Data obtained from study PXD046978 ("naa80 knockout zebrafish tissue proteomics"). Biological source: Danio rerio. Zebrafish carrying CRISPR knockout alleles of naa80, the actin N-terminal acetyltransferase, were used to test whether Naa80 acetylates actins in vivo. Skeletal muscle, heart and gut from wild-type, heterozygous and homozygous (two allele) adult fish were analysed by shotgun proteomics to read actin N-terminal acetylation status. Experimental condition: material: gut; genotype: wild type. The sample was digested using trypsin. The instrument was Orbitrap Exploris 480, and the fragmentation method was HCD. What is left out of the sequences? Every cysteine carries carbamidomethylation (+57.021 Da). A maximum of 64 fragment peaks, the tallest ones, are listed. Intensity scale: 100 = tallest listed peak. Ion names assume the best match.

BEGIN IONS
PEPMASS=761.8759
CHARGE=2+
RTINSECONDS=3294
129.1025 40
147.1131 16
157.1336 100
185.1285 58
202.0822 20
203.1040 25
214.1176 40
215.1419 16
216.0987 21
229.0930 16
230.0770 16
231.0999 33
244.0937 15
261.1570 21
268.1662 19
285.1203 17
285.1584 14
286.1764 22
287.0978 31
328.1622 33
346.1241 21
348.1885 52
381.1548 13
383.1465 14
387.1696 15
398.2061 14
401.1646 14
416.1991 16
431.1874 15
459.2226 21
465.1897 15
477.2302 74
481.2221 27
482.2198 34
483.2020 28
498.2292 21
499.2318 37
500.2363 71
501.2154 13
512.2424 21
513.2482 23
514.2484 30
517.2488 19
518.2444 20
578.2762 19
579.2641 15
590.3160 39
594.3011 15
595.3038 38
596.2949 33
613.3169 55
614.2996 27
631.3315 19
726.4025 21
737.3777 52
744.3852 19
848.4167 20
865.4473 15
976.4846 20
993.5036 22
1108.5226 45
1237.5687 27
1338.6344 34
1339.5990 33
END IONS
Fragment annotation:
147.1131	y1
261.1570	y2
348.1885	y3
477.2302	y4
590.3160	y5
737.3777	y6
865.4473	y7
993.5036	y8
1108.5226	y9
1237.5687	y10
1338.6344	y11
185.1285	b2
286.1764	b3
129.1025	y1-18
459.2226	y4-18
848.4167	y7-17
976.4846	y8-17
268.1662	b3-18
512.2424	b5-18
157.1336	a2
346.1241	int(TED)
Leading candidate: ALTEDQQFIESNK (99%)
Mods: none
Elemental formula: C65H103N17O25
Calculated mass: 1521.7311 Da
Precursor error: +4.0 ppm
Protein match: ferroxidase (cp, Q7ZU12)
Taxon: Danio rerio
Measured neutral mass: 1521.737 Da